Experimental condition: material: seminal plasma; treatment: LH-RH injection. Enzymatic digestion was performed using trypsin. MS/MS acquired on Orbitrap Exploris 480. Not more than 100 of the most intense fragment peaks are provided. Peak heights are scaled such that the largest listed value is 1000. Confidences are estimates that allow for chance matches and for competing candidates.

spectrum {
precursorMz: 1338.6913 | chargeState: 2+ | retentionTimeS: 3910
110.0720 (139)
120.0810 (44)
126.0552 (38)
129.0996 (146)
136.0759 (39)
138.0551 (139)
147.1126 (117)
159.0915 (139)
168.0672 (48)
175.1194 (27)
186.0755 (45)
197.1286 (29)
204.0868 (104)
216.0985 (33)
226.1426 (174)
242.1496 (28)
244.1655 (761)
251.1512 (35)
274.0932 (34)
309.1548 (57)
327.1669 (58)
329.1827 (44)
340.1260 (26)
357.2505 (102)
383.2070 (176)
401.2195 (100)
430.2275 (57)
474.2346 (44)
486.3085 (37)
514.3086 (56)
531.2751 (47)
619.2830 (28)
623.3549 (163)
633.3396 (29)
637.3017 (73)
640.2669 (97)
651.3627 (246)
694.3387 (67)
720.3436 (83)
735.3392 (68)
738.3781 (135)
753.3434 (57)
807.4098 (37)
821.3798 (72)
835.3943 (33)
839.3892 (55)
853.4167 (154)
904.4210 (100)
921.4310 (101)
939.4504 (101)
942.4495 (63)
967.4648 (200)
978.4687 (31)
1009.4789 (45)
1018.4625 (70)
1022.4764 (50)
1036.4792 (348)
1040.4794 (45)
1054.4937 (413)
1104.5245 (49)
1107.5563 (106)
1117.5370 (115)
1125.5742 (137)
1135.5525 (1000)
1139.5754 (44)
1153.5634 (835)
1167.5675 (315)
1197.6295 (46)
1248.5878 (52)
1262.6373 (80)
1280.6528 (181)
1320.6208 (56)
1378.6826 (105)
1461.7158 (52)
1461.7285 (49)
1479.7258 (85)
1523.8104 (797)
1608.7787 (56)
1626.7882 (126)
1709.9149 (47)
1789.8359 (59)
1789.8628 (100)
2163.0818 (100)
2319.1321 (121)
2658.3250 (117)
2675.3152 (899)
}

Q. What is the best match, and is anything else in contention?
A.
  ITWLHSDNSVPQTFYTTTNLIPK (99%)

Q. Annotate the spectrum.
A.
  110.0720 imm. H
  120.0810 imm. F
  136.0759 imm. Y
  147.1126 y1
  159.0915 imm. W
  197.1286 b2-H2O
  216.0985 internal-TN
  244.1655 y2
  251.1512 internal-LH
  309.1548 internal-PQT-H2O
  327.1669 internal-PQT
  329.1827 internal-TNL
  340.1260 internal-HSD
  357.2505 y3
  383.2070 b3-H2O
  401.2195 b3
  430.2275 internal-TTNL
  474.2346 internal-PQTF
  486.3085 a4
  514.3086 b4
  637.3017 internal-PQTFY
  651.3627 b5
  853.4167 b7
  967.4648 b8
  1036.4792 b9-H2O
  1054.4937 b9
  1125.5742 a10
  1135.5525 b10-H2O
  1153.5634 b10
  1378.6826 b12
  1461.7158 b13-H2O
  1479.7258 b13
  1523.8104 y13
  1608.7787 b14-H2O
  1626.7882 b14
  1709.9149 y15
  1789.8628 b15
  2163.0818 y19

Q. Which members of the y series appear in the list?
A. y1, y2, y3, y13, y15 and y19.

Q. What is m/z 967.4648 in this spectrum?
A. m/z 967.4648 = b8; the first 8 residues (ITWLHSDN), charge 1+.

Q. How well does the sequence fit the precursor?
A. We calculate m/z 1338.6870, so the error is +3.2 ppm.